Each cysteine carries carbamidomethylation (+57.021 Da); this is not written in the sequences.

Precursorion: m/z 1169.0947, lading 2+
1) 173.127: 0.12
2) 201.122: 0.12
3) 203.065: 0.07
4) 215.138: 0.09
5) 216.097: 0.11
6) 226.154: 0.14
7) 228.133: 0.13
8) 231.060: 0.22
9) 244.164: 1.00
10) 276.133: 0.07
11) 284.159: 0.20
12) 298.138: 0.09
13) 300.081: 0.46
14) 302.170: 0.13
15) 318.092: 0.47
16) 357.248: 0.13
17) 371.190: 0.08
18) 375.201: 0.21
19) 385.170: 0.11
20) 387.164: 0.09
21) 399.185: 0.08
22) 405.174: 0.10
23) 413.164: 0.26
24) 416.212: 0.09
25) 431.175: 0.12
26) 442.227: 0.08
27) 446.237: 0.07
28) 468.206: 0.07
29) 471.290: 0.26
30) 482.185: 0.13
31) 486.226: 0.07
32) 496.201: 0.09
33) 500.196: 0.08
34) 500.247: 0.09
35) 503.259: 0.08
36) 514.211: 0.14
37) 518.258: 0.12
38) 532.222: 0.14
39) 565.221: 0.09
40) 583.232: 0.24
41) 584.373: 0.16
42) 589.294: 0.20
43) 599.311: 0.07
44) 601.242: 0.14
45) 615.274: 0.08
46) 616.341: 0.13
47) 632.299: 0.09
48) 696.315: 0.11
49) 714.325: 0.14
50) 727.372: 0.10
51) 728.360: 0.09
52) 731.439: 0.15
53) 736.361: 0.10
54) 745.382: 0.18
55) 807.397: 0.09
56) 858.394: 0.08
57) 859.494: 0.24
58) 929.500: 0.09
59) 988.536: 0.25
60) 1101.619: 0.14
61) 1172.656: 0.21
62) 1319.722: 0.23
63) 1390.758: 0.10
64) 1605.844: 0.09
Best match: DDSLTSLNTAFAIEGAFINIPK (prob. 99%)
Modifications: none
Elemental formula: C105H165N25O35
Calculated mass: 2336.1900 Da
Taxon: Flavobacterium johnsoniae
Observed mass: 2336.175 Da
Identified fragments: [(173.13, "int SL-CO"), (201.12, "int SL"), (203.07, "a2"), (215.14, "int LT"), (216.10, "int NT"), (226.15, "y2-H2O"), (228.13, "int LN"), (231.06, "b2"), (244.16, "y2"), (276.13, "int GAF"), (284.16, "int SLT-H2O"), (300.08, "b3-H2O"), (302.17, "int SLT"), (318.09, "b3"), (357.25, "y3"), (371.19, "int AIEG"), (375.20, "int FIN"), (405.17, "int EGAF"), (413.16, "b4-H2O"), (416.21, "int TSLN"), (431.18, "b4"), (446.24, "int AFIN"), (471.29, "y4"), (514.21, "b5-H2O"), (532.22, "b5"), (584.37, "y5"), (601.24, "b6-H2O"), (714.33, "b7-H2O"), (731.44, "y6"), (859.49, "y8"), (988.54, "y9"), (1101.62, "y10"), (1172.66, "y11"), (1319.72, "y12"), (1390.76, "y13"), (1605.84, "y15")]

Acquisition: Sample from Flavobacterium johnsoniae UW101. Conditions of this sample: strain: UW101; material: soluble fraction; extract: SDS-PAGE gel bands, trypsin digest. The protease here was trypsin. Instrument of acquisition: Orbitrap Fusion Lumos.